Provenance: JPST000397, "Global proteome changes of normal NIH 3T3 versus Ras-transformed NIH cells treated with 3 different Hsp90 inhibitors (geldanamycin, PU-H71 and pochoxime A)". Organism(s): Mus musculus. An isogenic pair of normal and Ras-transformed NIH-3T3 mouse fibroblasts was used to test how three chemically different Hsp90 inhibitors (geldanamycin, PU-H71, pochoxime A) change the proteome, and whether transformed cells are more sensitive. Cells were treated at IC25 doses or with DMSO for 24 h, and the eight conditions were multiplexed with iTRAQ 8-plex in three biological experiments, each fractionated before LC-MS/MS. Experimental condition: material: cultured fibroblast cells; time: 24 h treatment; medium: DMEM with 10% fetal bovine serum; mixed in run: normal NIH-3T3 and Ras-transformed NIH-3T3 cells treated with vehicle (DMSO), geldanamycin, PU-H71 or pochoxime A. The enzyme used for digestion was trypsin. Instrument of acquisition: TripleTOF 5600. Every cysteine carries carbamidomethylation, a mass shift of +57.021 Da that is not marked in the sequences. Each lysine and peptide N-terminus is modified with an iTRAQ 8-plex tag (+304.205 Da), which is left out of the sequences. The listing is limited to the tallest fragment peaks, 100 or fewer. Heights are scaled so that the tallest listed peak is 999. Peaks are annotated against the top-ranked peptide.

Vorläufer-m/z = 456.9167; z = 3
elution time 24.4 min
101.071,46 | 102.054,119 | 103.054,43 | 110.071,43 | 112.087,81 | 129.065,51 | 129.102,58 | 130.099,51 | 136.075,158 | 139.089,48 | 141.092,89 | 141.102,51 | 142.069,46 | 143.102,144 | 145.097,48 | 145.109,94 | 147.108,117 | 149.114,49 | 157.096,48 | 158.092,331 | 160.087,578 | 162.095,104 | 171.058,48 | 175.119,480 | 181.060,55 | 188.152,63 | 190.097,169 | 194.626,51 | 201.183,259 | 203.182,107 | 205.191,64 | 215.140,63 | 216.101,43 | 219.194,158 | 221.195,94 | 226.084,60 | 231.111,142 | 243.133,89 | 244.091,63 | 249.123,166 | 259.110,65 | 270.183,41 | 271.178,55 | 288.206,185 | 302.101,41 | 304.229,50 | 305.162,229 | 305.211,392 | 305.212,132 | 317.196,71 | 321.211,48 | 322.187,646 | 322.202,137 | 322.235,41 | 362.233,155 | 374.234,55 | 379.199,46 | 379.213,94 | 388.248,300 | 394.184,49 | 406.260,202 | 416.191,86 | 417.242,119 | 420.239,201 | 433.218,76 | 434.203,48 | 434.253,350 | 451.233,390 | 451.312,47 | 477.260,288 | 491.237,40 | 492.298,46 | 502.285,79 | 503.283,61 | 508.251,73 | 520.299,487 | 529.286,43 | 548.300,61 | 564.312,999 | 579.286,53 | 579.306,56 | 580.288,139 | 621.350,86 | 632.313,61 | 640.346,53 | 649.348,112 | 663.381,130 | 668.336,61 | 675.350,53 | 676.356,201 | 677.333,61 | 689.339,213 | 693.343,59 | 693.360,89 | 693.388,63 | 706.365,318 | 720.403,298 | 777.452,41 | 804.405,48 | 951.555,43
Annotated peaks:
y(1) +R	175.12
y(2) +F	322.19
y(3) +E	451.23
y(4) +I	564.31
y(5) +V	663.38
y(6) +G	720.40
b(1) +T	406.26
b(2) +N	520.30
b(3) +E	649.35
b(4) +G	706.37
y(1)-NH3	158.09
y(2)-NH3	305.16
y(3)-H2O	433.22
y(3)-NH3	434.20
b(2)-H2O	502.29
b(2)-NH3	503.28
b(3)-NH3	632.31
b(4)-NH3	689.34
a(3)	621.35
internal GVI	270.18
E immonium	102.05
R-NH3 immonium	112.09
intact tag	305.21
Candidate: TNEGVIEFR
Confidence: confident, 99%
Mods: only the fixed ones
Formula: C53[13C]7H97N16[15N]O19
Monoisotopic mass: 1367.7352 Da
Mass error: -5.0 ppm
Share of listed intensity explained: 42%
Backbone bonds with an ion: 8 of 8
Protein match: Serine/arginine-rich splicing factor 6 (Srsf6, Q3TWW8)
Protein positions: 146-154
Observed mass: 1367.728 Da